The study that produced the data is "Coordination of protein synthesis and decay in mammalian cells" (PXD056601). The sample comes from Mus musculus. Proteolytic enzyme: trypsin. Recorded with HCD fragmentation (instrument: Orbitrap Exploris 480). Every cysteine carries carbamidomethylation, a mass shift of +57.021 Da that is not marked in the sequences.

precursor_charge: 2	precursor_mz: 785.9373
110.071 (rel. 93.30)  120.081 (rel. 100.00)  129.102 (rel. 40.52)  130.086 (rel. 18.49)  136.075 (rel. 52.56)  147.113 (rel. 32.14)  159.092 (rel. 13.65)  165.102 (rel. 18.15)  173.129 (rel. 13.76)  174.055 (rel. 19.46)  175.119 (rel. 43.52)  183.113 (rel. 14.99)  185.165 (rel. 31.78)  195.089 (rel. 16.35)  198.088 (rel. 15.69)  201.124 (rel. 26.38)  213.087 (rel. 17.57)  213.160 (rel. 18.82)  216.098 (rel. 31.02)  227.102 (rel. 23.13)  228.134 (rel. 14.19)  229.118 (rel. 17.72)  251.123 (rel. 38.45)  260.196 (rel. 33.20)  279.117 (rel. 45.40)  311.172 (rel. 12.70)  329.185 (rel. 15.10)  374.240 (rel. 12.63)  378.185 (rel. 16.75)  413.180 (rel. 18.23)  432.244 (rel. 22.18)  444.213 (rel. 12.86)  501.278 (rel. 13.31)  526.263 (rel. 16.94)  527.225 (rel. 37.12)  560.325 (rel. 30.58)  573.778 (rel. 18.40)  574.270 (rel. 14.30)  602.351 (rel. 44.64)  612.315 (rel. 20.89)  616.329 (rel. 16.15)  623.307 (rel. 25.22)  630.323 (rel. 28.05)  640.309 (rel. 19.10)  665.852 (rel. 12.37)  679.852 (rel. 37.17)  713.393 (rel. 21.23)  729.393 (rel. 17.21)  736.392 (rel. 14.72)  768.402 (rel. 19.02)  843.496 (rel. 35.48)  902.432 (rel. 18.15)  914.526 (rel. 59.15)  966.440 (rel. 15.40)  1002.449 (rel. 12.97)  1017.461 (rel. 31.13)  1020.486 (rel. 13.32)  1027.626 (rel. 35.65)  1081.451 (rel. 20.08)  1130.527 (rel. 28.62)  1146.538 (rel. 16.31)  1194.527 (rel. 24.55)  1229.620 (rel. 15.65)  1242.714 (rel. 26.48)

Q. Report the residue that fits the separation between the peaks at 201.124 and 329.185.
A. The gap comes to 128.061. The residue that fits is glutamine (Q), residue mass 128.059.

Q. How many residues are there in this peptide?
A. 15 amino acid residues.

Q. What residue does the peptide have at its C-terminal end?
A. Lysine [K].

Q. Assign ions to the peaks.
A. 147.113: y1 +K; 260.196: y2 +L; 432.244: y4 +GD; 602.351: y6 +GL; 843.496: y8 +LQ; 914.526: y9 +A; 1027.626: y10 +L; 1242.714: y12 +SQ; 729.393: y14²⁺ +SQ; 201.124: b2 +LS; 329.185: b3 +Q; 129.102: y1-H2O; 130.086: y1-NH3; 713.393: y7-NH3; 183.113: b2-H2O; 311.172: b3-H2O; 526.263: b5-H2O; 173.129: a2; 228.134: GLG internal

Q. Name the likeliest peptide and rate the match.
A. LSQSQLALQGLGDLK
ID confidence: 0.90
Also possible: nothing close

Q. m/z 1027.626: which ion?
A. The identity of the m/z 1027.626 peak is y10: the last 10 residues (LALQGLGDLK), charge 1+.